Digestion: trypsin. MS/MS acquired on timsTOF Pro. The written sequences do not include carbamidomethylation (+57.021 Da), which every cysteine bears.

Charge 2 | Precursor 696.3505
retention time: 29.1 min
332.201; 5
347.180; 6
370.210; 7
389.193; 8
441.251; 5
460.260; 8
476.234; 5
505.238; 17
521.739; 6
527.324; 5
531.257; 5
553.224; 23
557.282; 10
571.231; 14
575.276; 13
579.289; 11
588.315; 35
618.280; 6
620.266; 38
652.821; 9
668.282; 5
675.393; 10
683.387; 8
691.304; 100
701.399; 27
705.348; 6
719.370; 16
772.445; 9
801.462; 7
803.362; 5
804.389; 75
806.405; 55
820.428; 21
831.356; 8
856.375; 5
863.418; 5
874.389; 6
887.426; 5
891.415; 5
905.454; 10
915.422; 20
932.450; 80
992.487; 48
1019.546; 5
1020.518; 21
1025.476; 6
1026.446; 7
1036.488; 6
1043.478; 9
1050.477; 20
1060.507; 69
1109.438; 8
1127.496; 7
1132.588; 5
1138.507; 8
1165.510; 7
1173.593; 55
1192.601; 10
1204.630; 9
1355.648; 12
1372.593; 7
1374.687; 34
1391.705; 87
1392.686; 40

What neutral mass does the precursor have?
The expression (m/z − 1.00728) × 2 evaluates to 1390.686 Da.

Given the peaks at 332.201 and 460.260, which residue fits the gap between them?
The spacing of 128.059 matches glutamine (Q), whose residue mass is 128.059.

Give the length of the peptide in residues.
Number of residues: 13.

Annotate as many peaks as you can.
| m/z | ion |
|---|---|
| 505.238 | y5 |
| 620.266 | y6 |
| 691.304 | y7 |
| 804.389 | y8 |
| 932.450 | y9 |
| 1060.507 | y10 |
| 1173.593 | y11 |
| 332.201 | b3 |
| 460.260 | b4 |
| 588.315 | b5 |
| 701.399 | b6 |
| 772.445 | b7 |
| 915.422 | y9-NH3 |
| 1043.478 | y10-NH3 |
| 683.387 | b6-H2O |
| 1391.705 | p |
| 370.210 | LQQ internal |
| 441.251 | QQLA internal |

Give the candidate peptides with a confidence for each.
AFLQQLADSAGDR
How sure: 99%
Likely co-fragmented peptide: SLSLWSGGVTTER (2+), giving y7 719.370, y8 806.405, y9 992.487, y11 1192.601